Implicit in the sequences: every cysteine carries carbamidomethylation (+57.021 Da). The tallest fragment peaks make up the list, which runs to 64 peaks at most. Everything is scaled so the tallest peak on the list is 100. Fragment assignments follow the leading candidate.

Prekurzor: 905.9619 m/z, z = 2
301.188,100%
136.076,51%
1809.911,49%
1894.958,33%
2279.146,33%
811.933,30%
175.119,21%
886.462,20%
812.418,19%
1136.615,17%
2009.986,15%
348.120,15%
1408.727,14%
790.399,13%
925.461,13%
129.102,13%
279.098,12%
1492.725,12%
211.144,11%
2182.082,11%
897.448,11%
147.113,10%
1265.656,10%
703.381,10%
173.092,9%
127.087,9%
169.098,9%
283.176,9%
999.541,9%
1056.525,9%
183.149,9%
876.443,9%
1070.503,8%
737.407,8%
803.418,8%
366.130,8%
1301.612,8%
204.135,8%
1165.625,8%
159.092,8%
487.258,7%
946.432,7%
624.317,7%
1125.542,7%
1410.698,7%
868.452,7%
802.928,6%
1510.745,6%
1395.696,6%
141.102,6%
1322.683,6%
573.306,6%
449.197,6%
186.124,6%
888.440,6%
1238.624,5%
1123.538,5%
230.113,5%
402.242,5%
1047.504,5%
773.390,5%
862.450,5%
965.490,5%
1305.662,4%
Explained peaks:
y1+ 147.11
y2+ 204.14
y3+ 301.19
y4+ 402.24
y6+ 573.31
y9+ 886.46
y10+ 999.54
y11+ 1136.62
y12+ 1265.66
y15++ 811.93
b8+ 925.46
b10+ 1125.54
b11+ 1238.62
b14+ 1510.75
y1-H2O+ 129.10
y2-H2O+ 186.12
y3-H2O+ 283.18
y9-H2O+ 868.45
y12-H2O++ 624.32
y13-NH3+ 1395.70
y15-H2O++ 802.93
y15-NH3++ 803.42
b14-H2O+ 1492.73
p-NH3++ 897.45
int. PLFE 487.26
int. PLFEHI 737.41
Best match: GMPLFEHIAELNGTPGK
Match probability: 99%
Elemental formula: C81H127N21O24S
Calculated monoisotopic mass: 1809.9084 Da
Intensity explained: 42%
Bonds covered: 11 of 16
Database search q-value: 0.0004
From protein: Enolase (eno, A0AB37VLA4)
Protein's organism: Enterobacter cloacae
Order taken from the database: G1-M2, P3-F5, A9-E10, N12-G13

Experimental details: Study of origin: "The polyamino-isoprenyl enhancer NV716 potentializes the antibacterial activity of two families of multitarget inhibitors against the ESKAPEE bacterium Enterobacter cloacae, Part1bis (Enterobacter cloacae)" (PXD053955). Taxonomy: Enterobacter cloacae. Recorded for this sample: strain: ATCC 23355; material: cell lysate; extract: streptavidin enrichment of click-labelled proteins. The protein sample was treated with trypsin for digestion. These spectra were measured on Q Exactive Plus. Charge deconvolution was applied to those fragments whose charge was readable.